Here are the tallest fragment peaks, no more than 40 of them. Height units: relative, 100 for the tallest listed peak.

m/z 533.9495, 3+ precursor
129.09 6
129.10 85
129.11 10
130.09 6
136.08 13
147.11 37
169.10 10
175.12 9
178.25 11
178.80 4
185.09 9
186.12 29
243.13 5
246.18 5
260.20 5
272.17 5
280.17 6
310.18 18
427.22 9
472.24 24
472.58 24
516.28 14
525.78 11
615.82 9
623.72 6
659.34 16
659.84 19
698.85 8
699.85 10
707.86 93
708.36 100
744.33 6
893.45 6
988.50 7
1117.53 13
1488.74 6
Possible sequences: {"GKPSLENEKENQVK": 0.99}
Modified residues: none | Elemental formula: C67H114N20O25 | Theoretical neutral mass: 1598.8264 Da | Neutral mass: 1598.827 Da | Stretches of unproven order: G1-K2, N7-Q12
Matched peaks:
b7-H2O 708.36
y12++ 707.86
y1-H2O 129.10
y1 147.11
b2 186.12
y12+++ isotope 472.58
y12+++ 472.24
y11++ isotope 659.84
y11++ 659.34
y9 1117.53
b2-NH3 169.10
y10++ 615.82
internal PSLE 427.22
internal PS 185.09
y12-H2O++ 698.85
y8 988.50
y1-NH3 130.09
internal LE 243.13
y2 246.18

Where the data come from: Sample details: organism: Saccharomyces cerevisiae. The digest was prepared with trypsin. Method used for fragmentation: HCD.